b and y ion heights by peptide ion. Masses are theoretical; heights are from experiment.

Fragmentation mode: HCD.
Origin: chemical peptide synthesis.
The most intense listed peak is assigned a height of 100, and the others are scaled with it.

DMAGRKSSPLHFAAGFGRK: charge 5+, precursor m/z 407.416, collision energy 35
147.113	70	y1+
180.621	7	y3++
247.075	25	b2+
254.156	41	y4++
282.666	43	y5++
285.161	14	y8+++
303.214	2	y2+
318.185	42	y6++
330.847	32	y9+++
353.703	31	y7++
360.235	99	y3+
394.201	7	b11+++
400.893	13	y11+++
427.238	53	y8++
495.767	62	y9++
507.304	34	y4+
522.269	4	b10++
552.309	8	y10++
553.646	4	y15+++
564.325	100	y5+
572.653	6	y16+++
590.798	15	b11++
596.332	11	y17+++
600.835	13	y11++
635.362	98	y6+
706.399	71	y7+
853.468	31	y8+
990.527	3	y9+

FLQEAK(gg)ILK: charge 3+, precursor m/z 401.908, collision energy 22
147.113	76	y1+
260.197	68	y2+
261.160	72	b2+
308.213	10	y4++
343.732	19	y5++
373.281	61	y3+
389.218	26	b3+
408.253	8	y6++
416.222	11	b6++
472.282	100	y7++
518.261	33	b4+
528.824	78	y8++
589.298	18	b5+
615.419	40	y4+
686.456	23	y5+
815.499	27	y6+
831.436	14	b6+
943.557	4	y7+
944.520	13	b7+

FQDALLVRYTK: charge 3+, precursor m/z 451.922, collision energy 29
147.113	20	y1+
248.160	7	y2+
276.134	27	b2+
333.700	3	y5++
390.242	23	y6++
391.161	3	b3+
446.784	39	y7++
482.303	34	y8++
539.816	100	y9++
567.325	27	y4+
575.282	2	b5+
603.846	31	y10++
666.393	62	y5+
779.477	81	y6+
892.561	24	y7+
943.536	2	b8+
963.599	10	y8+
1078.625	5	y9+

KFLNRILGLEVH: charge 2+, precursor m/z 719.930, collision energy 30
156.077	100	y1+
255.145	28	y2+
384.188	7	y3+
528.340	3	b9++
554.293	7	y5+
582.348	3	y10++
592.861	21	b10++
642.395	15	b11++
655.883	6	y11++
659.399	3	b5+
667.377	3	y6+
772.483	3	b6+
885.567	7	b7+
942.588	3	b8+
1050.605	3	y9+
1055.672	7	b9+
1163.690	3	y10+
1184.715	30	b10+
1283.783	25	b11+
1310.758	1	y11+

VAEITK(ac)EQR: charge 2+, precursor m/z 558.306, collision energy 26
171.113	45	b2+
175.119	5	y1+
300.155	51	b3+
301.666	1	y4++
303.178	9	y2+
352.190	14	y5++
408.732	12	y6++
413.239	9	b4+
432.220	21	y3+
473.254	10	y7++
508.772	10	y8++
514.287	4	b5+
602.326	29	y4+
684.393	2	b6+
703.373	100	y5+
816.457	50	y6+
945.500	53	y7+
1016.537	20	y8+

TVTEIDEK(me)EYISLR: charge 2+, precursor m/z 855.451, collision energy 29
175.119	16	y1+
201.123	20	b2+
375.235	8	y3+
431.214	19	b4+
526.293	41	y8++
640.348	25	y10++
651.382	7	y5+
704.870	18	y11++
755.393	100	y12++
780.425	16	y6+
804.928	7	y13++
922.536	23	y7+
1051.578	40	y8+
1059.520	6	b9+
1166.605	42	y9+
1279.689	15	y10+
1408.732	8	y11+
1509.780	26	y12+

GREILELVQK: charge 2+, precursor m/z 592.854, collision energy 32
147.113	55	y1+
214.130	6	b2+
275.171	57	y2+
285.174	1	b5++
343.172	5	b3+
349.695	11	b6++
374.240	21	y3+
406.237	26	b7++
455.771	6	b8++
456.257	7	b4+
487.324	17	y4+
519.801	1	b9++
569.341	15	b5+
616.366	5	y5+
698.383	80	b6+
729.451	4	y6+
811.467	99	b7+
842.535	2	y7+
910.536	100	b8+
971.577	3	y8+
1038.594	35	b9+

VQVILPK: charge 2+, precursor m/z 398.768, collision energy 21
147.113	9	y1+
228.134	76	b2+
244.166	33	y2+
327.203	13	b3+
357.250	9	y3+
440.287	6	b4+
470.334	18	y4+
569.402	100	y5+
697.461	24	y6+

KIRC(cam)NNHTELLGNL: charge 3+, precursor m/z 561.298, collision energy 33
132.102	38	y1+
242.186	1	b2+
246.145	8	y2+
303.166	2	y3+
398.287	1	b3+
448.745	3	y8++
462.235	12	b7++
512.759	16	b8++
577.280	91	b9++
633.822	100	b10++
672.361	2	b5+
690.364	35	b11++
718.875	25	b12++
775.896	21	b13++
777.396	9	y13++
786.404	4	b6+
923.463	5	b7+
1153.553	1	b9+

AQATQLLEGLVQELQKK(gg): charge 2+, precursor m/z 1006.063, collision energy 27
200.103	23	b2+
261.156	31	y1+
271.140	19	b3+
372.188	16	b4+
389.251	41	y2+
517.309	26	y3+
613.330	36	b6+
630.393	26	y4+
726.414	34	b7+
759.436	27	y5+
855.457	30	b8+
870.996	10	y14++
887.495	46	y6+
906.515	37	y15++
912.479	16	b9+
986.563	56	y7+
1025.563	26	b10+
1099.647	19	y8+
1124.631	22	b11+
1156.668	100	y9+
1285.711	76	y10+
1398.795	74	y11+
1511.879	27	y12+